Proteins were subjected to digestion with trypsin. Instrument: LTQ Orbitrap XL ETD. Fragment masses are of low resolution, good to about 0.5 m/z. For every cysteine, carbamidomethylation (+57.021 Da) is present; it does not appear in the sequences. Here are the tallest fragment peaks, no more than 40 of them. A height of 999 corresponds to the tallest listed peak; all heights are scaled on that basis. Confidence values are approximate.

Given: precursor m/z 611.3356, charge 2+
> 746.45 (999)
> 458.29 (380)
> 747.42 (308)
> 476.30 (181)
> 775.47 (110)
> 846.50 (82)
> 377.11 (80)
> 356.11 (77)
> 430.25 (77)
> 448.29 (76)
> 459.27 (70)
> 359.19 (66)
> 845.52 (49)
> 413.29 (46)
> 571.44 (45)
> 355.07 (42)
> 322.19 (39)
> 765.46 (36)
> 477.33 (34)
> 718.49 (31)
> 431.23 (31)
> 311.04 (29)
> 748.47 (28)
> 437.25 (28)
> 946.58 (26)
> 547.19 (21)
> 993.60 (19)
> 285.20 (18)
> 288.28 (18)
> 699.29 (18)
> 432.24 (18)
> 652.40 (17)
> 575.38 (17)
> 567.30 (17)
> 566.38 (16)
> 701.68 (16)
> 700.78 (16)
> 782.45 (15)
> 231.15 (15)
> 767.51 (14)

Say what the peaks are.
mz,ion
322.19,y2
437.25,y3
746.45,y6
845.52,y7
946.58,y8
377.11,b4
476.30,b5
359.19,b4-18
458.29,b5-18
767.51,b8-18
448.29,a5
477.33,b5 iso1
747.42,y6 iso1

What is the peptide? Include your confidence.
AGFTVPIVDFR
Estimated confidence: 0.99

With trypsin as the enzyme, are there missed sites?
Count: 0.

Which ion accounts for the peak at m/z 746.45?
m/z 746.45 is labelled y6, which refers to the last 6 residues (PIVDFR), charge 1+.

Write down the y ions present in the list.
y2, y3, y6, y7 and y8.

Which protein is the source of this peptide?
sphinganine-1-phosphate aldolase (TCDM_06359, V5AWV1), residues 388 to 398.